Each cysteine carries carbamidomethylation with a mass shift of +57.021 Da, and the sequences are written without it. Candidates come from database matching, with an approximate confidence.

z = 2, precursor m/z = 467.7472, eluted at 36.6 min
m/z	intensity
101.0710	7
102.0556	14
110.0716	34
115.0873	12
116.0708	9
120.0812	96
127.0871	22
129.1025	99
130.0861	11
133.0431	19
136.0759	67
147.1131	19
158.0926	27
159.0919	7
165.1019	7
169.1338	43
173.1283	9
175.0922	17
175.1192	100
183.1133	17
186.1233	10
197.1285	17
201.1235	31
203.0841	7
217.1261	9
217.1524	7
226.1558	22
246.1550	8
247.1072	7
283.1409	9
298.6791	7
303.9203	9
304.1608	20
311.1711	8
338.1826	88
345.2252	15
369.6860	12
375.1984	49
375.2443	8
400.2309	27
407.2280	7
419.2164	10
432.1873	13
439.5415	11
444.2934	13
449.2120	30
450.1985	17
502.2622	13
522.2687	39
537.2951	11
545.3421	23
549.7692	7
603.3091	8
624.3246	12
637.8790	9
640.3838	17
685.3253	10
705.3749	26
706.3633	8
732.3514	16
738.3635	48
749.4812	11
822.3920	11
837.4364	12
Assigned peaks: 175.12 y(1)+, 400.23 y(3)+, 537.30 y(4)+, 624.32 y(5)+, 738.36 y(6)+, 369.69 y(6)++, 837.44 y(7)+, 419.22 y(7)++, 197.13 b(2)+, 311.17 b(3)+, 158.09 y(1)-NH3+, 169.13 a(2)+, 101.07 imm Q, 110.07 imm H
First choice: PVNSHPQR
Assignment confidence: 0.99
Next best: none close
Modified residues: none
Precursor mass error: +1.9 ppm
Intensity explained: 26%
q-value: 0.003
Protein's organism: Mus musculus
Order not fixed by the main ion series: P6-Q7

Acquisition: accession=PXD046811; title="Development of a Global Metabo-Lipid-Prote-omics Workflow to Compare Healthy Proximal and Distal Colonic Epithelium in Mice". This sample is of Mus musculus origin. Sample conditions: genotype: wild type; health: healthy. Digestion was done with trypsin. Spectra were recorded on Q Exactive HF-X using HCD fragmentation.